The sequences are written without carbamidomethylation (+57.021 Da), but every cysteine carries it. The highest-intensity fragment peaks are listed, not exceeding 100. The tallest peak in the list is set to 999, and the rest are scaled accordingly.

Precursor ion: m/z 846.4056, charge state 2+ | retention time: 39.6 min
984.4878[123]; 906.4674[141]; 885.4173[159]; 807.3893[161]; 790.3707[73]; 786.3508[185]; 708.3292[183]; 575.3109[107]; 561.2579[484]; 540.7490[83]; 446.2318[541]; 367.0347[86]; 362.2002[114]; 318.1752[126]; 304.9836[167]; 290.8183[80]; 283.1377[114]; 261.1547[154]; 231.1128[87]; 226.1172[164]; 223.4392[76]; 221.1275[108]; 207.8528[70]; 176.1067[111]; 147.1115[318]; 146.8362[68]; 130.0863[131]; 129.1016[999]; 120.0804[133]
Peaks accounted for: 147.1115 -> y1, 261.1547 -> y2, 318.1752 -> y3, 446.2318 -> y5, 561.2579 -> y6, 708.3292 -> y7, 807.3893 -> y8, 906.4674 -> y9, 786.3508 -> b7, 885.4173 -> b8, 984.4878 -> b9, 129.1016 -> y1-H2O, 130.0863 -> y1-NH3, 790.3707 -> y8-NH3, 231.1128 -> b2-H2O, 221.1275 -> a2, 120.0804 -> immonium F
Proposed sequence: FTTNANHVVFN(+0.98)GAGNK
Confidence: 98%
Not ruled out: none
Molecular formula: C74H110N22O24; Error: -5.7 ppm; Backbone bonds with an ion: 8 of 15; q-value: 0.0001; Protein match: WD repeat and HMG-box DNA-binding protein 1 (Wdhd1, P59328); Protein's organism: Mus musculus

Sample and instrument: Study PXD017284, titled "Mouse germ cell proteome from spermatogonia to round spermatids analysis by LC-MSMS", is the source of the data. The sample was obtained from Mus musculus. Sample details: material: male germ cells; fraction: fraction 3. The proteins underwent trypsin digestion. Tandem mass spectra were obtained on Q Exactive HF by means of HCD fragmentation.